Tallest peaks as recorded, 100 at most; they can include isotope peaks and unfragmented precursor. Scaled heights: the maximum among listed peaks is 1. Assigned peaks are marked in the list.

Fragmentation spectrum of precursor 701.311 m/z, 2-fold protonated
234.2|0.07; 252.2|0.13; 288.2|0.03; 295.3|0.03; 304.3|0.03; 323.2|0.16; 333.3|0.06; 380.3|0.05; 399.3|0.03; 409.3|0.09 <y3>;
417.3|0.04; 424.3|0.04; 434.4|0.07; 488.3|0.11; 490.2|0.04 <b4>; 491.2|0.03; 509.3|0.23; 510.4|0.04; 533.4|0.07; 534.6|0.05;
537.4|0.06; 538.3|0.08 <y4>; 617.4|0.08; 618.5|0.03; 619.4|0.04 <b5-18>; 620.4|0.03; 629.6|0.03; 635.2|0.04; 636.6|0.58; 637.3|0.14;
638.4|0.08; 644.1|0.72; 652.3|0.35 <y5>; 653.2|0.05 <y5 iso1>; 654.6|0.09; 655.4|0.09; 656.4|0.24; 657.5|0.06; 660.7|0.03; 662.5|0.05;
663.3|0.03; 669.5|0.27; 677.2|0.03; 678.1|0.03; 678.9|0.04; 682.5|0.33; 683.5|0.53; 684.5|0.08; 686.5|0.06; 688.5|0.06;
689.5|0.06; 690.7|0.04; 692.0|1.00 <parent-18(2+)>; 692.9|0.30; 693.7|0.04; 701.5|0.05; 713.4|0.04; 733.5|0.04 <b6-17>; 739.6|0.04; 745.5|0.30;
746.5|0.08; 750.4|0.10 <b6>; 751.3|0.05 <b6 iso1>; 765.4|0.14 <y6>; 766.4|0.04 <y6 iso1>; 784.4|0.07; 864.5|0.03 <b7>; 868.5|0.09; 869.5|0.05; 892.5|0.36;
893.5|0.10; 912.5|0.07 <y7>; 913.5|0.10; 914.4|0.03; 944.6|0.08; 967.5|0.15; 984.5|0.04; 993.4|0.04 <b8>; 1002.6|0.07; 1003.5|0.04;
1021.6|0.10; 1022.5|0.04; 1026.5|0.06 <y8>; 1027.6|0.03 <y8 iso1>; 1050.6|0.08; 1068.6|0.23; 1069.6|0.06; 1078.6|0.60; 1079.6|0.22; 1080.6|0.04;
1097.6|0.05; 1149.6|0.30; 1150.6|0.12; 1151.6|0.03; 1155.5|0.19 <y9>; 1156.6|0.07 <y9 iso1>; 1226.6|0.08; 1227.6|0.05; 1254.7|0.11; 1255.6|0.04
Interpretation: VM[+15.9949]ENFINESM[+15.9949]R
Confidence in the match: 99%
Formula: C57H92N16O21S2; Theoretical neutral mass: 1400.6064 Da; Matched intensity: 21%; Backbone bonds with an ion: 7 of 10; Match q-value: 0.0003; Species: Equus caballus; Order not shown by the fragments: V1-M2, S9-R11

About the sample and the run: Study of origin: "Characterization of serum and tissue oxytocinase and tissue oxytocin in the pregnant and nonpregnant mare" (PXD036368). Biological source: Equus caballus. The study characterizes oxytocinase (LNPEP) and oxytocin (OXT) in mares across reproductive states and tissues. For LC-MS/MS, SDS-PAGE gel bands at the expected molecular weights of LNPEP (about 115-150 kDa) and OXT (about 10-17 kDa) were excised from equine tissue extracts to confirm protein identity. Digestion of the proteins employed trypsin. Which instrument? Orbitrap Fusion. Low-resolution MS/MS; allow 0.5 m/z on fragment masses.